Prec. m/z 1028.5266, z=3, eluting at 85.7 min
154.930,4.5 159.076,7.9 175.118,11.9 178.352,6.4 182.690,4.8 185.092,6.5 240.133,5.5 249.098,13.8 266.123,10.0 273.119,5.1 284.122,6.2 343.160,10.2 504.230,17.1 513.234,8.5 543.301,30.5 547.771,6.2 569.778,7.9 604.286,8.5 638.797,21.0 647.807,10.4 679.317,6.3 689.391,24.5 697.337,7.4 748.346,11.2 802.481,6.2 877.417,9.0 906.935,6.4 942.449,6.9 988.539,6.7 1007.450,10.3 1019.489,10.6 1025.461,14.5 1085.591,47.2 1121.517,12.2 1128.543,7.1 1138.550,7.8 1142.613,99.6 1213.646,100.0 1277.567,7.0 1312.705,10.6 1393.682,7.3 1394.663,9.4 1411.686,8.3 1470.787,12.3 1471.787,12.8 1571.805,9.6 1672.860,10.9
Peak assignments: y1 at 175.118, y6 at 689.391, y7 at 802.481, y8 at 988.539, y9 at 1085.591, y9^2+ at 543.301, y10 at 1142.613, y11 at 1213.646, y12 at 1312.705, y14 at 1470.787, y16 at 1672.860, b2 at 266.123, b7 at 679.317, b11 at 1025.461, b11^2+ at 513.234, b12 at 1138.550, b12^2+ at 569.778, b15 at 1411.686, b2-NH3 at 249.098, b11-H2O at 1007.450, b12-NH3 at 1121.517, b13-H2O^2+ at 604.286, b14-H2O^2+ at 647.807, b15-H2O at 1393.682, b15-NH3 at 1394.663, b15-H2O^2+ at 697.337, b19-H2O^2+ at 877.417, internal-TG at 159.076, internal-PE[+57.0215] at 284.122, internal-PTGS at 343.160, y14 M+1 at 1471.787
Peptide matches:
  QHPTGSASTTGISSVTTGTVAGPE[+57.0215]ITQSVVR, 0.40
Precursor neutral mass: 3082.558 Da

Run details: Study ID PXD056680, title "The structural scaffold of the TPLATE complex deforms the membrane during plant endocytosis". The biological source of the sample is Arabidopsis thaliana. The proteins had been digested by trypsin.